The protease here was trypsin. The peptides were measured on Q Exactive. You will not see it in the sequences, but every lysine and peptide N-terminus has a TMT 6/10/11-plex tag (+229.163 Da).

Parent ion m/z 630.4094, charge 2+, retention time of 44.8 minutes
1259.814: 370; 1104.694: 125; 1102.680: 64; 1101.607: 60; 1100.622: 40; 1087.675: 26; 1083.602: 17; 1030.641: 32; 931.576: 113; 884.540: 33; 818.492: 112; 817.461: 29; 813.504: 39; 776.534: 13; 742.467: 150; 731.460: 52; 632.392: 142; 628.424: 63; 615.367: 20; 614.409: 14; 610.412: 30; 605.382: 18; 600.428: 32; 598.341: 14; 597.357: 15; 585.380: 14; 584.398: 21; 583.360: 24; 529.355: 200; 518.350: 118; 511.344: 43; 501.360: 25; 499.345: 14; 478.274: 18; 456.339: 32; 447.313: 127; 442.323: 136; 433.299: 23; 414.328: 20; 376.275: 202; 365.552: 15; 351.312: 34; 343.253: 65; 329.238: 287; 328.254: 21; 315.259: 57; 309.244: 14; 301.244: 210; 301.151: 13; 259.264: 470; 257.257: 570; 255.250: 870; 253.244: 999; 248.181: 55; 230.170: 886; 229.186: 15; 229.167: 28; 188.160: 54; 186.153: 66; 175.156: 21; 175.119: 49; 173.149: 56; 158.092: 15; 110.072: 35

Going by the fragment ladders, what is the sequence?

A neutral mass of 1258.804 Da follows from the precursor at m/z 630.4094 with charge 2+.

y-ion series, C-terminus onward, starting at 19.018 (water plus a proton):
y1 376.275: +357.257 = K(+229.16)
y2 447.313: +71.038 = A
y3 518.350: +71.037 = A
y4 632.392: +114.042 = N
y5 731.460: +99.068 = V
y6 818.492: +87.032 = S
y7 931.576: +113.084 = L/I
Last y ion to MH+: 328.24 = V with the terminal +229.16

b-ion ladder, read starting at the N-terminus, from a single proton (1.007):
b1 329.238: +328.231 = V with the terminal +229.16
b2 442.323: +113.085 = L/I
b3 529.355: +87.032 = S
b4 628.424: +99.069 = V
b5 742.467: +114.043 = N
b6 813.504: +71.037 = A
b7 884.540: +71.036 = A
Subtracting water and the last b ion from MH+: 357.26 = K(+229.16)

Peptide match VLSVNAAK; calc. mass 1258.801 Da. Caveat: nothing in these steps tells L from I.

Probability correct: 0.99
Fragment ions: 376.275 (y1) | 447.313 (y2) | 518.350 (y3) | 632.392 (y4) | 731.460 (y5) | 818.492 (y6) | 931.576 (y7) | 329.238 (b1) | 442.323 (b2) | 529.355 (b3) | 628.424 (b4) | 742.467 (b5) | 813.504 (b6) | 884.540 (b7) | 615.367 (y4-NH3) | 511.344 (b3-H2O) | 610.412 (b4-H2O) | 301.244 (a1) | 414.328 (a2) | 501.360 (a3) | 600.428 (a4) | 1259.814 (p) | 301.151 (internal SVN) | 230.170 (intact tag)